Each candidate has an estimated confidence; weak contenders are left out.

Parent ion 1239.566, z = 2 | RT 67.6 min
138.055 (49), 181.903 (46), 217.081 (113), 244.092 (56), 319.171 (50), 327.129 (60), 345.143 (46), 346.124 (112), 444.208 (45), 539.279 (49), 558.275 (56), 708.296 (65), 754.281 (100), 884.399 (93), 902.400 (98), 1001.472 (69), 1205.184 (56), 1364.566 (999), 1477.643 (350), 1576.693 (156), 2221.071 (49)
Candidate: SEEVNETLVIPTEEAEMEESGR
Chance of being right: 90%
Could also be: -
PTMs: none; Chemical formula: C101H164N26O44S; Calculated monoisotopic mass: 2477.1115 Da; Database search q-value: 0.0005; Measured neutral mass: 2477.117 Da
Identified fragments:
138.055 49 ?
181.903 46 ?
217.081 113 b2
244.092 56 internal NE
319.171 50 y3
327.129 60 ?
345.143 46 ?
346.124 112 b3
444.208 45 internal VNET
539.279 49 ?
558.275 56 ?
708.296 65 y6
754.281 100 ?
884.399 93 b8-H2O
902.400 98 b8
1001.472 69 b9
1205.184 56 ?
1364.566 999 y12
1477.643 350 y13
1576.693 156 y14
2221.071 49 ?

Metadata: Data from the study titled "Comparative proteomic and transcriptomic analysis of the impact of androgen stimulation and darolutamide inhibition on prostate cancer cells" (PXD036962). The specimen is from Homo sapiens. Proteins were digested with trypsin. Precursors were fragmented using HCD; instrument: Q Exactive Plus.